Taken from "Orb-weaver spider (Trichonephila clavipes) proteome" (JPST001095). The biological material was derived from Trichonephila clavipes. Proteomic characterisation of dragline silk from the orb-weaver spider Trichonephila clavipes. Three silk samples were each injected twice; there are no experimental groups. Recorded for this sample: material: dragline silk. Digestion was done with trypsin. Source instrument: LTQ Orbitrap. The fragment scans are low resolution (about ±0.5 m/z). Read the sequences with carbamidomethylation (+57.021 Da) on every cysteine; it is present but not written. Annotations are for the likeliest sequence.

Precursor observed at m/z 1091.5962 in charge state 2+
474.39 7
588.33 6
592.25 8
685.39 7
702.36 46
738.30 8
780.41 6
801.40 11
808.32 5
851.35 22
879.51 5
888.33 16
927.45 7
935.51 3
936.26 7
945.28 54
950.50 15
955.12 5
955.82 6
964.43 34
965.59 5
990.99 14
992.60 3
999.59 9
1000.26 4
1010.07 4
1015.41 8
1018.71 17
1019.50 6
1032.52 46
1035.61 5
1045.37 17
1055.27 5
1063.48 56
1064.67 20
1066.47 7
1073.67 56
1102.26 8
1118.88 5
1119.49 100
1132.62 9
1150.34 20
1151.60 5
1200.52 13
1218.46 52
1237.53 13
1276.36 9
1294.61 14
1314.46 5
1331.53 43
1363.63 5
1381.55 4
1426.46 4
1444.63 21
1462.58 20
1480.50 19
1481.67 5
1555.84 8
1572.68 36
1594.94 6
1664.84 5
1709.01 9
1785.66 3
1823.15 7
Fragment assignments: 1119.49 (y(11)); 1063.48 (b(11)); 945.28 (y(9)); 1218.46 (y(12)); 1032.52 (y(10)); 702.36 (y(6)); 1331.53 (y(13)); 1572.68 (y(15)); 964.43 (b(10)); 851.35 (b(9)); 1444.63 (y(14)); 1064.67 (b(11) M+1); 1462.58 (b(16)-H2O); 1045.37 (b(11)-H2O); 888.33 (y(8)); 1294.61 (b(14)); 1237.53 (b(13)); 1200.52 (y(12)-H2O); 801.40 (y(7)); 1132.62 (b(12)-H2O); 999.59 (y(20)^2); 1015.41 (y(10)-NH3); 738.30 (b(8)); 592.25 (b(7)-H2O); 588.33 (y(5)); 1594.94 (b(17)); 1035.61 (a(11)); 1314.46 (y(13)-NH3); 1363.63 (b(15)-H2O); 965.59 (b(10) M+1); 1381.55 (b(15)); 935.51 (y(18)^2)
Leading candidate: AIAGPTVQILVSSGSVNNNNVK
Reliability: high
Mods: none
Elemental formula: C93H160N28O32
Calculated mass: 2181.1753 Da
Mass error: +1.1 ppm
Explained intensity: 71%
Protein match: Aciniform spidroin 1A variant 1 (AcSp1A1, A0A8X6WHC4)
Protein's organism: Trichonephila clavipes
Precursor neutral mass: 2181.178 Da
Residues whose order the peaks leave open: A1-I2, A3-G4, P5-V7, N18-K22